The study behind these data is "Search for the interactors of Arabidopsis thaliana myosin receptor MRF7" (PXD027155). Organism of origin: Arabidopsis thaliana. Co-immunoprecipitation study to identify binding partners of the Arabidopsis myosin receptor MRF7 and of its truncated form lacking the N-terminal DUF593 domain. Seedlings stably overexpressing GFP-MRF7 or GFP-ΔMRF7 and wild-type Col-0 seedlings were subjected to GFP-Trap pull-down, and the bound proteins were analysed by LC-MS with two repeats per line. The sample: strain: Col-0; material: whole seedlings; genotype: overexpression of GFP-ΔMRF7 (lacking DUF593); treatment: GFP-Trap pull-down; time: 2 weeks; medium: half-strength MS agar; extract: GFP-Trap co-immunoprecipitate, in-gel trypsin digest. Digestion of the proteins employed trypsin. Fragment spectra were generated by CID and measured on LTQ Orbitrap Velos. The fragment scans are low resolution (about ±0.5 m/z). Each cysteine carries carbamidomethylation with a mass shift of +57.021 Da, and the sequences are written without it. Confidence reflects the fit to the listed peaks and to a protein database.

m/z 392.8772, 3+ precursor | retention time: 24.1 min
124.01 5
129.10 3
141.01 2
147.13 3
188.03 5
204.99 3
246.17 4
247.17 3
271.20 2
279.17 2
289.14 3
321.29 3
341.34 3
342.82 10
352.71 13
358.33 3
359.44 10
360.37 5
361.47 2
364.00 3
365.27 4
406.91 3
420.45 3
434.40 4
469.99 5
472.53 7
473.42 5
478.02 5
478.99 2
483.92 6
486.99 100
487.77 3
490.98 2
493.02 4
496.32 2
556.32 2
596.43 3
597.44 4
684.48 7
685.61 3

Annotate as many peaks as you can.
y1 +K = 147.13, y2 +V = 246.17, y3 +L = 359.44, y4 +L = 472.53, y6 +PD = 684.48, y6²⁺ = 342.82, y7²⁺ +K = 406.91, y8²⁺ +C = 486.99, b2 +GM[+15.9949] = 204.99, b3 +C = 365.27, b6²⁺ +KPD = 352.71, y3-H2O = 341.34, y6 M+1 = 685.61

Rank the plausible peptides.
GM[+15.9949]CKPDLLVK
How sure: confident